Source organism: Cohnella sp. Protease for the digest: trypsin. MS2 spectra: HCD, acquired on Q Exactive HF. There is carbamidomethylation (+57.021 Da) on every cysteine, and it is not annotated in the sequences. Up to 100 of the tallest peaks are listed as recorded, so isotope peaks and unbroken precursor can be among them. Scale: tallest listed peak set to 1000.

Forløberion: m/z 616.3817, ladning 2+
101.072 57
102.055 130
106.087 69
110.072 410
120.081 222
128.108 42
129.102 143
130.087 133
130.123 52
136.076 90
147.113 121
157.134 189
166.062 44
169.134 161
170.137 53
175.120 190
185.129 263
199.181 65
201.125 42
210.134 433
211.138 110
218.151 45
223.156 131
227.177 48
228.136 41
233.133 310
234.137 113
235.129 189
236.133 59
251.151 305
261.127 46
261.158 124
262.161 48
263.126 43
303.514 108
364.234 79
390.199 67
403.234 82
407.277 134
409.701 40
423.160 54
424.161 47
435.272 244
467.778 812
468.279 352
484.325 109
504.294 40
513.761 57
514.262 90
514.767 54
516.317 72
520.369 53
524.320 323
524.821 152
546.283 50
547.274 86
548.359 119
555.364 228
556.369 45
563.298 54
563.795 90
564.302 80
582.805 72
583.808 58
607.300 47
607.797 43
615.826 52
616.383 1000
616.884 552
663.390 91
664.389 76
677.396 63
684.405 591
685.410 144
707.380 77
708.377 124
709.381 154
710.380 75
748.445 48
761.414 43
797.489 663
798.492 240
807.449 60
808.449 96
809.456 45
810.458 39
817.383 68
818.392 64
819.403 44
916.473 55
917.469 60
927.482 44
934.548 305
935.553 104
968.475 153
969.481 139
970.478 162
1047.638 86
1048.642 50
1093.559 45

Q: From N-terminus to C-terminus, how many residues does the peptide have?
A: Residue count: 11.

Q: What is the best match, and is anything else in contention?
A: AILHLEAPVLR
Reliability: firm

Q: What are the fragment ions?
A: 175.120 is y1 | 484.325 is y4 | 555.364 is y5 | 684.405 is y6 | 797.489 is y7 | 934.548 is y8 | 467.778 is y8 2+ | 1047.638 is y9 | 524.320 is y9 2+ | 185.129 is b2 | 435.272 is b4 | 548.359 is b5 | 677.396 is b6 | 748.445 is b7 | 157.134 is a2 | 407.277 is a4 | 616.383 is parent 2+ | 199.181 is internal IL-CO | 223.156 is internal LH-CO | 227.177 is internal IL | 251.151 is internal LH | 364.234 is internal ILH | 102.055 is Imm-E | 110.072 is Imm-H | 468.279 is y8 2+ iso1 | 524.821 is y9 2+ iso1 | 556.369 is y5 iso1 | 616.884 is parent 2+ iso1 | 685.410 is y6 iso1 | 798.492 is y7 iso1 | 935.553 is y8 iso1 | 1048.642 is y9 iso1